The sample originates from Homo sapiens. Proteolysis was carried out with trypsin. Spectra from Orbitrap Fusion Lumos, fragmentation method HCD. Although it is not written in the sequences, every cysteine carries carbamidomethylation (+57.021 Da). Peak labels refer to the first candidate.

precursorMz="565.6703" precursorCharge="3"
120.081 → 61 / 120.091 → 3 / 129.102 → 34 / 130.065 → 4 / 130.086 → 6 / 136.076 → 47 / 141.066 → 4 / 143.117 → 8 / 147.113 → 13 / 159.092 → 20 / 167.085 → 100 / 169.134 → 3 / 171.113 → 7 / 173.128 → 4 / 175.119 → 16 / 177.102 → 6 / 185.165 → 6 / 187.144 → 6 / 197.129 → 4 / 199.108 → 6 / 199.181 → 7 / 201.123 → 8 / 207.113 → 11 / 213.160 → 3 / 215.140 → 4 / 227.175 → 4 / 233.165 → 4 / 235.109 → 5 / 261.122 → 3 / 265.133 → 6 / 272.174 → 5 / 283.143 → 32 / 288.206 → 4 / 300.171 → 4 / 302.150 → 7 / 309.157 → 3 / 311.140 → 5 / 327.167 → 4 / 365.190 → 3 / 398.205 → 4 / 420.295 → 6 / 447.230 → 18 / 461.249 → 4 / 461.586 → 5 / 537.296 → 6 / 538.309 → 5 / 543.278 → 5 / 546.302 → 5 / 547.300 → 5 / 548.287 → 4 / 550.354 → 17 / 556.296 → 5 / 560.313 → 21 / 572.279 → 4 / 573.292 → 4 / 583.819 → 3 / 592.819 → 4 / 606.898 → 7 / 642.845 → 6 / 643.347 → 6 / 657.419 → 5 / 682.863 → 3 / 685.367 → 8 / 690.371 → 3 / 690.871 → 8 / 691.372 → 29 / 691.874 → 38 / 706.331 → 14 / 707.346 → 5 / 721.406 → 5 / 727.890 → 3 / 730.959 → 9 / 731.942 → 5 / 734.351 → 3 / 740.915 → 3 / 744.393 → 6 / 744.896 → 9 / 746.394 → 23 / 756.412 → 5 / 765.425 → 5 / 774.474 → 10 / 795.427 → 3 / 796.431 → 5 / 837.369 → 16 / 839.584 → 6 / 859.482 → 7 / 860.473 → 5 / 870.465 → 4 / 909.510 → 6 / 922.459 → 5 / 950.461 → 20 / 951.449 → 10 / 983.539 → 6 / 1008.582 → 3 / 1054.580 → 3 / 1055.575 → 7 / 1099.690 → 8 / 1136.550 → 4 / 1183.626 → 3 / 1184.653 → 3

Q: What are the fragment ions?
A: 120.081 is imm. F, 136.076 is imm. Y, 175.119 is y1, 207.113 is a2, 235.109 is b2, 420.295 is y7^2+, 550.354 is y9^2+, 606.898 is y10^2+, 657.419 is y11^2+, 730.959 is y12^2+, 774.474 is y13^2+, 839.584 is y7, 1099.690 is y9

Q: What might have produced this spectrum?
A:
* FSFTLPYPVKIKVR (confidence 0.99)

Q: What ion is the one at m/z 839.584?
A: Ion: y7. m/z: 839.584. Corresponds to the last 7 residues (PVKIKVR), charge 1+.

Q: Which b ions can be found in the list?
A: b2.

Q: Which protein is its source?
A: Very-long-chain (3R)-3-hydroxyacyl-CoA dehydratase 3 (HACD3, Q9P035), residues 310 to 323.